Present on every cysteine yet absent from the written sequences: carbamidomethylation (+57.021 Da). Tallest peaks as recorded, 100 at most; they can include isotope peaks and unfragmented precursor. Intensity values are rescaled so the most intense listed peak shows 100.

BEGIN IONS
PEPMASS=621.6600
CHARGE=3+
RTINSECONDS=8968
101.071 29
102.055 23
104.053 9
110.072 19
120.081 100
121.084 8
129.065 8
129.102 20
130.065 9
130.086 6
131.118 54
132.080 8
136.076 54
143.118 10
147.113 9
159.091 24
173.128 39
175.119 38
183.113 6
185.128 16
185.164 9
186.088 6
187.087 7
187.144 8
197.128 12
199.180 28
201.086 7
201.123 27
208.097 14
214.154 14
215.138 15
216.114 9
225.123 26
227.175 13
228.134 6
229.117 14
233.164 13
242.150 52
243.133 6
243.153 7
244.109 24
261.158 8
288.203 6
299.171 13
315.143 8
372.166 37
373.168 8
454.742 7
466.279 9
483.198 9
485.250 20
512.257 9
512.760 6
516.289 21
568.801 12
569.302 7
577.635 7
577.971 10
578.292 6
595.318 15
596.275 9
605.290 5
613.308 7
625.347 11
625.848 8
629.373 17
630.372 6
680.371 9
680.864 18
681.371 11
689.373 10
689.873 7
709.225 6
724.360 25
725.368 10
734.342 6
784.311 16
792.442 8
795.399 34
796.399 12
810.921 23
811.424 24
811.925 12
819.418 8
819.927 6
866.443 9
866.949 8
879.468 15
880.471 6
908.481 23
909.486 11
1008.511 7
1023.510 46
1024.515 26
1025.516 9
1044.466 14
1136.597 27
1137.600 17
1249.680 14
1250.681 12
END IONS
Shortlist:
1. LQGWQLIDLAEEYKR picked at isotope +1 - fairly confident
Formula: C85H132N22O25 | Calculated monoisotopic mass: 1860.9734 Da | From protein: Phosphatidylinositol-3,5-bisphosphate 3-phosphatase MTMR6 (MTMR6, Q9Y217) | Protein's organism: Homo sapiens | Measured neutral mass: 1861.958 Da (M+1 peak) | Stretches of unproven order: L1-Q2, Y13-K14
Peak annotations:
mz,ion
175.119,y1
466.279,y3
595.318,y4
724.360,y5
795.399,y6
908.481,y7
454.742,y7^2+
1023.510,y8
512.257,y8^2+
1136.597,y9
568.801,y9^2+
1249.680,y10
625.347,y10^2+
689.373,y11^2+
810.921,y13^2+
242.150,b2
299.171,b3
485.250,b4
613.308,b5
578.292,y4-NH3
680.371,y11-H2O^2+
680.864,y11-NH3^2+
866.443,y14-NH3^2+
225.123,b2-NH3
596.275,b5-NH3
214.154,a2
372.166,QGW internal
101.071,Imm-Q
102.055,Imm-E
136.076,Imm-Y
159.091,Imm-W
243.153,b2 iso1
373.168,QGW internal iso1
512.760,y8^2+ iso1
569.302,y9^2+ iso1
625.848,y10^2+ iso1
681.371,y11-NH3^2+ iso1
689.873,y11^2+ iso1
725.368,y5 iso1
796.399,y6 iso1
811.424,y13^2+ iso1
811.925,y13^2+ iso2
866.949,y14-NH3^2+ iso1
909.486,y7 iso1
1024.515,y8 iso1
1025.516,y8 iso2
1137.600,y9 iso1
1250.681,y10 iso1

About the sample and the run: Origin (species): Homo sapiens. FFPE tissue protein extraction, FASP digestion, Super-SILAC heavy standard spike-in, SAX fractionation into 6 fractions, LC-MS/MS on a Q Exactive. Recorded for this sample: material: prostate tissue, FFPE radical prostatectomy; method: Super-SILAC spike-in standard, Q Exactive; extract: whole cell protein extract, FASP digest, SAX fractionation. Digested with trypsin. Fragmentation | HCD.